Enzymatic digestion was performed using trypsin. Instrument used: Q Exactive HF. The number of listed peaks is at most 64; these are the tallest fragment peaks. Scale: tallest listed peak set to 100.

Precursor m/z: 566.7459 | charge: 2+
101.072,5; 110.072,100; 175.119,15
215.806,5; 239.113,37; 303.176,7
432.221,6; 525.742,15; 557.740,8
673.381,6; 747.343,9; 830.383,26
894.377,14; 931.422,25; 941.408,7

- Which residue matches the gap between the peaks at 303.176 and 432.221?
  The observed gap, 129.045, agrees with the residue mass of glutamate (E), 129.043.

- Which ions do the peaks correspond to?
  110.072 imm H, 239.113 b2, 830.383 y7-CH4SO, 931.422 y8-CH4SO, 175.119 y1, 894.377 y7, 747.343 y6, 557.740 precursor-H2O++, 303.176 y3, 432.221 y4

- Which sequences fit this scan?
  HTM[Oxidation]WEEGAR (very high)

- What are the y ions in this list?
  y1, y3, y4, y6 and y7.

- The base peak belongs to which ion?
  m/z 110.072 is due to imm H, that is, the immonium ion of histidine.

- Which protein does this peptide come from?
  Cytochrome bc1 complex Rieske iron-sulfur subunit (F6W70_10195, A0AAD3X840, Microbacterium maritypicum), residues 199 to 207; the same sequence is also encoded elsewhere (other genes: 1).